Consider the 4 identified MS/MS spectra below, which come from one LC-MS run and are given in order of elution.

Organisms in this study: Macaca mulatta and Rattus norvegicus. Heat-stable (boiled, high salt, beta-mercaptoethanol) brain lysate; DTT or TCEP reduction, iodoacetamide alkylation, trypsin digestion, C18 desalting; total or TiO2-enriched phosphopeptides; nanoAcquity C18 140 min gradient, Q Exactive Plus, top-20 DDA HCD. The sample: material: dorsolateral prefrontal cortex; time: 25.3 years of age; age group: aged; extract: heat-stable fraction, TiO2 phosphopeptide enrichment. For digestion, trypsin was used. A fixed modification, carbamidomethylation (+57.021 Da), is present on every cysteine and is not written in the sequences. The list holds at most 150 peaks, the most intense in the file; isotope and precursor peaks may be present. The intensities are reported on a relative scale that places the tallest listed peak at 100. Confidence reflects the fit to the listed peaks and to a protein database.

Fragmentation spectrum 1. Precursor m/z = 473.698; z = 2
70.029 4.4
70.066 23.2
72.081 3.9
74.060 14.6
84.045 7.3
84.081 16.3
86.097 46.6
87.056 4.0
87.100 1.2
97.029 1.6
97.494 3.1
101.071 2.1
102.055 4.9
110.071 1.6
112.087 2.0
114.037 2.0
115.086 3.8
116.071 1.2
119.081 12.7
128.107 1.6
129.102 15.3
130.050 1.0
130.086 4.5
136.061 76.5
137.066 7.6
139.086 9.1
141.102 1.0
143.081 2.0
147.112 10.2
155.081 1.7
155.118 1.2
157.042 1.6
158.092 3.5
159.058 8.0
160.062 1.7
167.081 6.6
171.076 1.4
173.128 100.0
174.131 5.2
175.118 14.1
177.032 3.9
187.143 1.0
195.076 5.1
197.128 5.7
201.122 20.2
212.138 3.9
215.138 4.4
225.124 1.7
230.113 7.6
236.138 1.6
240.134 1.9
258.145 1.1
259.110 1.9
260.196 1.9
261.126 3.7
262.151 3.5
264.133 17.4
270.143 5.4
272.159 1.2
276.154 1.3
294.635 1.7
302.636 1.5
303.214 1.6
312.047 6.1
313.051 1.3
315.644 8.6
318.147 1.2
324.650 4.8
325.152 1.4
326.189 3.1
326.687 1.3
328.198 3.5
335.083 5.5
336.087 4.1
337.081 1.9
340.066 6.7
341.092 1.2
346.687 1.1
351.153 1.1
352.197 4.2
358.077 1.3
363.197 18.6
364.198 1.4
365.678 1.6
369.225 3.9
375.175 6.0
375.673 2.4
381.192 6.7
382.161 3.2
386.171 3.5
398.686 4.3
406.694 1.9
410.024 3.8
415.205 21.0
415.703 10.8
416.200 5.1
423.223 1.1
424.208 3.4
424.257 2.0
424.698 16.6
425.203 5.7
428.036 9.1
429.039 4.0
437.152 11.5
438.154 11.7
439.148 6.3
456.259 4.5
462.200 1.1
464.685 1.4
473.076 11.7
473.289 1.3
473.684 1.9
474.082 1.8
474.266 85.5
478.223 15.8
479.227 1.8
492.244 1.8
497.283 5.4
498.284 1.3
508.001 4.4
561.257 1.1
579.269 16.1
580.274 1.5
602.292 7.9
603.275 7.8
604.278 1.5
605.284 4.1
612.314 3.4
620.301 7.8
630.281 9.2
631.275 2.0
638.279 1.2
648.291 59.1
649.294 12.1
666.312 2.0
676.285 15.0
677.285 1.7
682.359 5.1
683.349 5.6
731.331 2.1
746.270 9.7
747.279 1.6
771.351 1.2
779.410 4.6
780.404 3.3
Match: SLS(+79.97)TDTSR, probability 99%
Calculated monoisotopic mass: 945.3805 Da
Ions assigned: 175.118 is y1 +R | 262.151 is y2 +S | 363.197 is y3 +T | 478.223 is y4 +D | 579.269 is y5 +T | 746.270 is y6 +S(+79.97) | 201.122 is b2 +SL | 158.092 is y1-NH3 | 561.257 is y5-H2O | 648.291 is y6-H3PO4 | 324.650 is y6-H3PO4++ | 381.192 is y7-H3PO4++ | 270.143 is b3-H3PO4 | 173.128 is a2 | 464.685 is precursor-H2O++ | 74.060 is imm(T) | 86.097 is imm(L/I) | 112.087 is imm(R-NH3) | 87.100 is imm(L/I) 13C | 174.131 is a2 13C | 325.152 is y6-H3PO4++ 13C | 364.198 is y3 13C | 479.227 is y4 13C | 580.274 is y5 13C | 649.294 is y6-H3PO4 13C | 747.279 is y6 13C

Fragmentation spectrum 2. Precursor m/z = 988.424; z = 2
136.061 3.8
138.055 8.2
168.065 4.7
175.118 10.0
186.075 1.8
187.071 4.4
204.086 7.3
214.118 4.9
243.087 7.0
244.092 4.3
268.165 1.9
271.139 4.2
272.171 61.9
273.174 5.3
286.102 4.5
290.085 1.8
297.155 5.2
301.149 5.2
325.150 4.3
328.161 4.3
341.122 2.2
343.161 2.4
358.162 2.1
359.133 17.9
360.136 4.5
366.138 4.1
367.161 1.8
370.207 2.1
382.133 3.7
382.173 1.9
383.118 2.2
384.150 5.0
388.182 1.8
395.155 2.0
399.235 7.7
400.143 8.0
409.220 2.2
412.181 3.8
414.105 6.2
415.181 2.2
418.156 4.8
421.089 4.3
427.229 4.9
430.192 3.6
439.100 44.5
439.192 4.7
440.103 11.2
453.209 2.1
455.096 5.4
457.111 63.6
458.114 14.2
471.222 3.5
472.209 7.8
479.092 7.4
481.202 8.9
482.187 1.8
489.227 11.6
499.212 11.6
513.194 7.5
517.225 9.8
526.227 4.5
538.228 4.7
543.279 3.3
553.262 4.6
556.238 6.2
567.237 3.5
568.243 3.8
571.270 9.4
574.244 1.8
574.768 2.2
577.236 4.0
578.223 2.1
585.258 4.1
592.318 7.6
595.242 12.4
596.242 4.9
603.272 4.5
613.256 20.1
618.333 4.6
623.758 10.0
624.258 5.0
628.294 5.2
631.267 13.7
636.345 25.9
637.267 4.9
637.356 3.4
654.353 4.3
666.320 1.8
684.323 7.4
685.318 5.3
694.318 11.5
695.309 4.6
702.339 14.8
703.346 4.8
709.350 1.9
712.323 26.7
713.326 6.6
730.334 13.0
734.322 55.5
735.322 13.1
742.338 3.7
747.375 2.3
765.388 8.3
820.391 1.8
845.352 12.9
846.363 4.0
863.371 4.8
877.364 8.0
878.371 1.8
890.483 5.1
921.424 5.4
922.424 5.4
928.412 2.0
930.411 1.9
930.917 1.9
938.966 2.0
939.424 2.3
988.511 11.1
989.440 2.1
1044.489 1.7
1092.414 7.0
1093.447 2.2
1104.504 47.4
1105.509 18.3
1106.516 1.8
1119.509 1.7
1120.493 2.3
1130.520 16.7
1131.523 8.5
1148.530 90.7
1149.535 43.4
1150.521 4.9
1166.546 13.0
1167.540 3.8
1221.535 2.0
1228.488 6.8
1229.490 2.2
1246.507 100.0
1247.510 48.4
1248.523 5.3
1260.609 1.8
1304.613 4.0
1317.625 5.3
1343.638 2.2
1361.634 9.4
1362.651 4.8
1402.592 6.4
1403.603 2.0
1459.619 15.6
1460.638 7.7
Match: SSEGGVGGVPGGGDEPPTS(+79.97)PR, probability 95%
Calculated monoisotopic mass: 1974.8320 Da
Ions assigned: 175.118 is y1 +R | 272.171 is y2 +P | 637.267 is y5 +PTS(+79.97) | 734.322 is y6 +P | 863.371 is y7 +E | 1246.507 is y12 | 623.758 is y12++ | 1402.592 is y14 +GV | 1459.619 is y15 +G | 418.156 is b5 | 517.225 is b6 +V | 574.244 is b7 +G | 631.267 is b8 +G | 730.334 is b9 +V | 636.345 is y6-H3PO4 | 765.388 is y7-H3PO4 | 845.352 is y7-H2O | 1148.530 is y12-H3PO4 | 1228.488 is y12-H2O | 574.768 is y12-H3PO4++ | 1304.613 is y14-H3PO4 | 1361.634 is y15-H3PO4 | 286.102 is b3-H2O | 400.143 is b5-H2O | 499.212 is b6-H2O | 556.238 is b7-H2O | 613.256 is b8-H2O | 712.323 is b9-H2O | 489.227 is a6 | 603.272 is a8 | 702.339 is a9 | 939.424 is precursor-H3PO4++ | 187.071 is int. EG | 214.118 is int. GGV | 244.092 is int. EGG | 271.139 is int. GGVG | 343.161 is int. EGGV | 384.150 is int. PGGGD | 513.194 is int. PGGGDE | 273.174 is y2 13C | 624.258 is y12++ 13C | 703.346 is a9 13C | 713.326 is b9-H2O 13C | 735.322 is y6 13C | 846.363 is y7-H2O 13C | 1149.535 is y12-H3PO4 13C | 1229.490 is y12-H2O 13C | 1247.510 is y12 13C | 1248.523 is y12 13C2 | 1403.603 is y14 13C

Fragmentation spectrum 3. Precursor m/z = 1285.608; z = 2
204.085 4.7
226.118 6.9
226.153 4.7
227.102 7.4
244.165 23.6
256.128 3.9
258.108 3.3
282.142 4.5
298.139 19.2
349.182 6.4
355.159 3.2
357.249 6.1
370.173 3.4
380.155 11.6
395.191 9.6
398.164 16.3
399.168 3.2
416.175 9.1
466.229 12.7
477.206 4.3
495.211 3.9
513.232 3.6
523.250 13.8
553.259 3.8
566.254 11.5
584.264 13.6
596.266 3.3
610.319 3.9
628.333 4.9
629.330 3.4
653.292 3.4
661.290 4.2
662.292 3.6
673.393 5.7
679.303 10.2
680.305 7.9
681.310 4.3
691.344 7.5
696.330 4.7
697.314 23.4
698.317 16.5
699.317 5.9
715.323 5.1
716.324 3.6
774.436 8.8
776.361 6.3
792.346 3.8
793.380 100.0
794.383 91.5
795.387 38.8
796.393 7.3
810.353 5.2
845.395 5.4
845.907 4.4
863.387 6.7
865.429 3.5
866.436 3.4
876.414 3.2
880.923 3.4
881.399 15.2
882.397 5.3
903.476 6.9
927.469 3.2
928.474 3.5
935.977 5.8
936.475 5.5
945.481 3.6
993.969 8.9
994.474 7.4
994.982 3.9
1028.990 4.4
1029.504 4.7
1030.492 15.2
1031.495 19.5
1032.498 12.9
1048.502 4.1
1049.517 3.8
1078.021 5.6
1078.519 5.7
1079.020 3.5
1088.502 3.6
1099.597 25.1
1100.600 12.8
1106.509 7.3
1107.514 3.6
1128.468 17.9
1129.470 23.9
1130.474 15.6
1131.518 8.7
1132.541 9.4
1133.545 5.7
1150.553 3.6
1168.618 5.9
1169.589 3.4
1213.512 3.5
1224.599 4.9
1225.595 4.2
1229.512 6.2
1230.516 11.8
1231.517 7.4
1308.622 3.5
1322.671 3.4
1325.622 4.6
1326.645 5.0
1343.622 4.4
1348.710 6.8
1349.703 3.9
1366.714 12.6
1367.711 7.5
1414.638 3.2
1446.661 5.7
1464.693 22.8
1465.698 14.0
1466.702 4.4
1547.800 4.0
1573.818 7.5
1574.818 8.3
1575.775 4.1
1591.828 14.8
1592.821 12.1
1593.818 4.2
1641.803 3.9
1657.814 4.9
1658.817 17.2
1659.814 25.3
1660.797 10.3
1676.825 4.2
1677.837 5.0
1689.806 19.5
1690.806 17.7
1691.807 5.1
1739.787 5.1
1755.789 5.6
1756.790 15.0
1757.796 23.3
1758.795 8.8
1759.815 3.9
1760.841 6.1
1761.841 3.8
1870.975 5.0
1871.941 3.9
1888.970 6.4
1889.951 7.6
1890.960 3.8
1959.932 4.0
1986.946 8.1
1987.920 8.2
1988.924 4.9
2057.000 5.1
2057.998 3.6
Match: EGAASPAPEAPQPTS(+79.97)PVETSTQLPK, probability 98%
Calculated monoisotopic mass: 2569.1949 Da
Ions assigned: 244.165 is y2 +PK | 357.249 is y3 +L | 673.393 is y6 +STQ | 774.436 is y7 +T | 903.476 is y8 +E | 1099.597 is y10 +PV | 1464.693 is y13 +PTS(+79.97) | 1689.806 is y15 +PQ | 845.395 is y15++ | 1760.841 is y16 +A | 880.923 is y16++ | 1986.946 is y18 +PE | 993.969 is y18++ | 1078.021 is y20++ +PA | 258.108 is b3 +EGA | 416.175 is b5 +AS | 513.232 is b6 +P | 584.264 is b7 +A | 810.353 is b9 +PE | 881.399 is b10 +A | 1106.509 is b12 +PQ | 226.153 is y2-H2O | 1168.618 is y11-H3PO4 | 1366.714 is y13-H3PO4 | 1446.661 is y13-H2O | 1591.828 is y15-H3PO4 | 1888.970 is y18-H3PO4 | 398.164 is b5-H2O | 495.211 is b6-H2O | 566.254 is b7-H2O | 792.346 is b9-H2O | 863.387 is b10-H2O | 1088.502 is b12-H2O | 1987.920 is b21-H3PO4 | 1078.519 is a12 | 256.128 is int. ASP | 298.139 is int. APE | 395.191 is int. PAPE | 466.229 is int. PAPEA | 523.250 is int. PEAPQ | 399.168 is b5-H2O 13C | 882.397 is b10 13C | 994.474 is y18++ 13C | 994.982 is y18++ 13C2 | 1100.600 is y10 13C | 1107.514 is b12 13C | 1367.711 is y13-H3PO4 13C | 1465.698 is y13 13C | 1466.702 is y13 13C2 | 1592.821 is y15-H3PO4 13C | 1593.818 is y15-H3PO4 13C2 | 1690.806 is y15 13C | 1691.807 is y15 13C2 | 1761.841 is y16 13C | 1988.924 is b21-H3PO4 13C

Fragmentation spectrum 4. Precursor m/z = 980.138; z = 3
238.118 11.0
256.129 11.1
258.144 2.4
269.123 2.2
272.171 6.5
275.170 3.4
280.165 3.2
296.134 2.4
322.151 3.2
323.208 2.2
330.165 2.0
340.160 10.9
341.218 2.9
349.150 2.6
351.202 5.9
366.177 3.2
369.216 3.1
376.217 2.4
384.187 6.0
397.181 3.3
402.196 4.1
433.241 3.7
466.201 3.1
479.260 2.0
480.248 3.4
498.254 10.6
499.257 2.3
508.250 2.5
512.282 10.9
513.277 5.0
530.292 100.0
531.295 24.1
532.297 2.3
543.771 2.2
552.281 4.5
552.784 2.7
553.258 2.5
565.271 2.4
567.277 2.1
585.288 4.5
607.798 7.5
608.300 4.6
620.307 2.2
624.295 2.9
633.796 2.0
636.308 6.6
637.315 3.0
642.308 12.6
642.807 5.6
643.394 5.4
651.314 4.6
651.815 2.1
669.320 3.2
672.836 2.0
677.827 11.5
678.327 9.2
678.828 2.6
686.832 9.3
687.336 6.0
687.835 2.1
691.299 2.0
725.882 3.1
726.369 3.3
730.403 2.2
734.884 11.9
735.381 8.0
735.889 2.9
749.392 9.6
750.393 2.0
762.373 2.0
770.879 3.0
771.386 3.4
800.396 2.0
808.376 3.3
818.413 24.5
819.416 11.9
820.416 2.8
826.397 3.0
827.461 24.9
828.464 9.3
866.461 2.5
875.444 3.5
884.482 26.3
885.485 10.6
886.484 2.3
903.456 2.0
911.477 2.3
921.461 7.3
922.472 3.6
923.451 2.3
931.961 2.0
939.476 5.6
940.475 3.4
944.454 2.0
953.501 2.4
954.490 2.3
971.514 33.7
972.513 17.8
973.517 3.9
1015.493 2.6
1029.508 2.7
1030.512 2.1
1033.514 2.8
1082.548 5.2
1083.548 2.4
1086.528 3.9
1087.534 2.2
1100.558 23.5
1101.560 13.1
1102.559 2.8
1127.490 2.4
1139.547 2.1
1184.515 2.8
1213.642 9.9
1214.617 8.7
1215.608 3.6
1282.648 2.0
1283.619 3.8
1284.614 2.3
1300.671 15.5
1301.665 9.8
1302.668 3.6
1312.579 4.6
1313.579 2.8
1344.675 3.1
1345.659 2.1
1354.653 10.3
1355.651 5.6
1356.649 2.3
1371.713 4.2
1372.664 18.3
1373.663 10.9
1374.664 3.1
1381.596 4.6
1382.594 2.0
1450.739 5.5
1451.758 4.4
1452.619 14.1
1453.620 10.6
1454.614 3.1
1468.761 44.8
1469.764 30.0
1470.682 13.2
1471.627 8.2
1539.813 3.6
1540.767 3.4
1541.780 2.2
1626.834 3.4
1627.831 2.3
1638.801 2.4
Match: TTHPAGALS(+79.97)PGGGQSAPASLESGPSLPGTQK, probability 99%
Calculated monoisotopic mass: 2937.3869 Da
Ions assigned: 275.170 is y2 +QK | 376.217 is y3 +T | 433.241 is y4 +G | 530.292 is y5 +P | 730.403 is y7 +SL | 827.461 is y8 +P | 884.482 is y9 +G | 971.514 is y10 +S | 1100.558 is y11 +E | 1213.642 is y12 +L | 1300.671 is y13 +S | 1371.713 is y14 +A | 1468.761 is y15 +P | 734.884 is y15++ | 1539.813 is y16 +A | 1626.834 is y17 +S | 340.160 is b3 +TTH | 508.250 is b5 +PA | 565.271 is b6 +G | 636.308 is b7 +A | 749.392 is b8 +L | 1127.490 is b12 | 1184.515 is b13 +G | 1312.579 is b14 +Q | 258.144 is y2-NH3 | 512.282 is y5-H2O | 953.501 is y10-H2O | 954.490 is y10-NH3 | 1082.548 is y11-H2O | 1282.648 is y13-H2O | 1450.739 is y15-H2O | 725.882 is y15-H2O++ | 726.369 is y15-NH3++ | 322.151 is b3-H2O | 818.413 is b9-H3PO4 | 1029.508 is b12-H3PO4 | 1086.528 is b13-H3PO4 | 543.771 is b13-H3PO4++ | 607.798 is b14-H3PO4++ | 1381.596 is b15-H2O | 651.314 is b15-H3PO4++ | 691.299 is b15-H2O++ | 1372.664 is b16-H3PO4 | 1452.619 is b16-H2O | 686.832 is b16-H3PO4++ | 770.879 is b18-H3PO4++ | 1283.619 is b29-H3PO4++ | 238.118 is int. SAP-H2O | 256.129 is int. SAP | 269.123 is int. PGGG | 330.165 is int. SLE | 369.216 is int. PASL | 384.187 is int. QSAP | 397.181 is int. PGGGQ | 498.254 is int. PASLE | 585.288 is int. PASLES | 499.257 is int. PASLE 13C | 531.295 is y5 13C | 532.297 is y5 13C2 | 608.300 is b14-H3PO4++ 13C | 637.315 is b7 13C | 651.815 is b15-H3PO4++ 13C | 687.336 is b16-H3PO4++ 13C | 687.835 is b16-H3PO4++ 13C2 | 735.381 is y15++ 13C | 750.393 is b8 13C | 771.386 is b18-H3PO4++ 13C | 819.416 is b9-H3PO4 13C | 820.416 is b9-H3PO4 13C2 | 828.464 is y8 13C | 885.485 is y9 13C | 886.484 is y9 13C2 | 972.513 is y10 13C | 973.517 is y10 13C2 | 1030.512 is b12-H3PO4 13C | 1083.548 is y11-H2O 13C | 1087.534 is b13-H3PO4 13C | 1101.560 is y11 13C | 1102.559 is y11 13C2 | 1301.665 is y13 13C | 1302.668 is y13 13C2 | 1313.579 is b14 13C | 1373.663 is b16-H3PO4 13C | 1374.664 is b16-H3PO4 13C2 | 1382.594 is b15-H2O 13C | 1453.620 is b16-H2O 13C | 1454.614 is b16-H2O 13C2 | 1469.764 is y15 13C | 1627.831 is y17 13C